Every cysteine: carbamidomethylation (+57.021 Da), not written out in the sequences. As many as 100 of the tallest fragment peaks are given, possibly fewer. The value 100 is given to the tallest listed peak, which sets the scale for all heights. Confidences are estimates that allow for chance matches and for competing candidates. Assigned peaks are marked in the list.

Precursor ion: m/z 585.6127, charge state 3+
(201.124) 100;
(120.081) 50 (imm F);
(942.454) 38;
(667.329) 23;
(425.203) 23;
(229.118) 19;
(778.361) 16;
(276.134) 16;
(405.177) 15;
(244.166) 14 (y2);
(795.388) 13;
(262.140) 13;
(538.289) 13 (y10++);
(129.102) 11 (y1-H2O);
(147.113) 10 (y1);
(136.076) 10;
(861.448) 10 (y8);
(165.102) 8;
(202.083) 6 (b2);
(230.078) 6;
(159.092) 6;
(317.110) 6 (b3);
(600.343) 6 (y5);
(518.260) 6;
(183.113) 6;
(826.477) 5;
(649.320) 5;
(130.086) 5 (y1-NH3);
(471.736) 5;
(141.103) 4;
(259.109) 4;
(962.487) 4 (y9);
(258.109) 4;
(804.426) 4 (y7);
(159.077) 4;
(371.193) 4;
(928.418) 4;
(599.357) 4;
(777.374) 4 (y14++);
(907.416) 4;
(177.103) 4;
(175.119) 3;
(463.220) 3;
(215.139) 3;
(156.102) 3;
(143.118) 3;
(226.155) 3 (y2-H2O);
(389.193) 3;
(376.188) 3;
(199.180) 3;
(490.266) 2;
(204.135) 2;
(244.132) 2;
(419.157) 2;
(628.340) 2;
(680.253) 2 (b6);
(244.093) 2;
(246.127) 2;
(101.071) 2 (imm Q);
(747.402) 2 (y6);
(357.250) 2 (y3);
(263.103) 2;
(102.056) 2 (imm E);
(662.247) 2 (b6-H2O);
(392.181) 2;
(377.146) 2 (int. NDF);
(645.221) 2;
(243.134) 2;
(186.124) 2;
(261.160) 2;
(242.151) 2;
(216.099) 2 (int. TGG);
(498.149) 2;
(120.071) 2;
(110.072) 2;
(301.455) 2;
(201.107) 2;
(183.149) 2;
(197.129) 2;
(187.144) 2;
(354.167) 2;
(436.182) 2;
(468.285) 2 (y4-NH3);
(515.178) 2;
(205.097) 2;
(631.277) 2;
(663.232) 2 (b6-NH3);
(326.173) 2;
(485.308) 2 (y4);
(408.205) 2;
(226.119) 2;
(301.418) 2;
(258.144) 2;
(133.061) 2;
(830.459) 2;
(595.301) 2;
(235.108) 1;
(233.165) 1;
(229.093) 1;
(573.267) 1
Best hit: SNDFSEITGGFDQLPK, 99%
Chemical formula: C77H115N19O28 | Mass error: +0.2 ppm | Protein match: Amine oxidase (LOC100147151, F7CWC8) | Residues: 254-269 | Organism: Equus caballus | Residues whose order the peaks leave open: S1-N2, F4-E6

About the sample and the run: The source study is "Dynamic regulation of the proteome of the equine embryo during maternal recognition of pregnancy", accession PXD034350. The sample was prepared from Equus caballus. Sample details: material: embryo (conceptus). The protease here was trypsin. Acquisition details: instrument Q Exactive HF, fragmentation HCD.